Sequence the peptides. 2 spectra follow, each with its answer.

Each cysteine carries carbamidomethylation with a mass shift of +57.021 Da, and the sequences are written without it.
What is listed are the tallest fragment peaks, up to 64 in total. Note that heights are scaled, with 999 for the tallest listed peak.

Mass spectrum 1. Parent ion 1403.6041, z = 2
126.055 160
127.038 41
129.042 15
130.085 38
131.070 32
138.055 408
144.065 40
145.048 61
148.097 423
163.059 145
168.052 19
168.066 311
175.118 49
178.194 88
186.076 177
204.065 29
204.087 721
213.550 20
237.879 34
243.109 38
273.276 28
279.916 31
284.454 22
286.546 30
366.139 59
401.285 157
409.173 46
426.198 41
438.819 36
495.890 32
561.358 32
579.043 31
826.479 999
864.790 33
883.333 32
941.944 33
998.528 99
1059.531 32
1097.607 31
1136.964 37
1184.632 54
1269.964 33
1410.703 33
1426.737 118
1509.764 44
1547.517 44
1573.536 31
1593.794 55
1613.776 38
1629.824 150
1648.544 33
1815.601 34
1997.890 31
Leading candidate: N(HexNAc2Hex6)QSVGDPNVDLIR via the M+1 peak [very likely]
Theoretical neutral mass: 2804.1969 Da | From protein: Lysosome membrane protein 2 (Scarb2, O35114)
Peak assignments:
* 138.055 = ox HexNAc fragment
* 144.065 = ox HexNAc fragment
* 168.066 = ox HexNAc-2H2O
* 175.118 = y1
* 186.076 = ox HexNAc-H2O
* 204.087 = ox HexNAc
* 243.109 = b2
* 366.139 = ox HexHexNAc
* 401.285 = y3
* 426.198 = internal-DPNV
* 826.479 = y7
* 998.528 = y9
* 1097.607 = y10
* 1184.632 = y11
* 1426.737 = Y0
* 1629.824 = Y1

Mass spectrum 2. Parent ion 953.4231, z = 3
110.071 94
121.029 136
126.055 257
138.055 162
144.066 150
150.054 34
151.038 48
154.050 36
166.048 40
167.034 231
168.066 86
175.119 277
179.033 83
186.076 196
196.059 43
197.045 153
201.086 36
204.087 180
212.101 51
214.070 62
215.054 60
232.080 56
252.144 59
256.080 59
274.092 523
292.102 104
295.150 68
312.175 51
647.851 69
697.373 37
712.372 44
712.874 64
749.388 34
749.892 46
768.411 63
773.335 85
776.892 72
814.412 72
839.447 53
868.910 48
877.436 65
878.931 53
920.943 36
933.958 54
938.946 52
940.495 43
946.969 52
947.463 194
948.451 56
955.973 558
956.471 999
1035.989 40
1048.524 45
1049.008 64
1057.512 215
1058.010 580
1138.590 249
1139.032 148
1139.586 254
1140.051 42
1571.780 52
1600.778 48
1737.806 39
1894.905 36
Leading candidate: ASAEEERPTTAAGTNLHR and O-linked sugar of composition HexNAc1Hex1NeuAc2 (+947.323 Da), position not fixed by the fragments [very likely]
Peak assignments:
* 110.071 = immonium H
* 138.055 = ox HexNAc fragment
* 144.066 = ox HexNAc fragment
* 168.066 = ox HexNAc-2H2O
* 175.119 = y1
* 186.076 = ox HexNAc-H2O
* 201.086 = internal-AE
* 204.087 = ox HexNAc
* 212.101 = b3-H2O
* 274.092 = ox NeuAc-H2O
* 292.102 = ox NeuAc
* 295.150 = y2-NH3
* 312.175 = y2
* 647.851 = y12 2+
* 697.373 = y6
* 712.372 = y13 2+
* 712.874 = y13 2+ isotope
* 768.411 = y7
* 773.335 = b7
* 776.892 = y14 2+
* 839.447 = y8
* 868.910 = b17 2+
* 940.495 = y9
* 955.973 = Y0 2+
* 956.471 = Y0 2+ isotope
* 1057.512 = Y1 2+
* 1138.590 = y11
* 1139.586 = y11 isotope

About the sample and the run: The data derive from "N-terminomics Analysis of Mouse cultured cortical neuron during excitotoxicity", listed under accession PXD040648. Species: Mus musculus. The sample: strain: C57BL/6; material: primary cortical neurons (embryonic, 7 days in vitro); medium: neurobasal medium with B27; extract: N-terminal peptide enrichment (TAILS); fraction: fraction 1. Digested with trypsin. MS2 spectra: HCD, acquired on LTQ Orbitrap.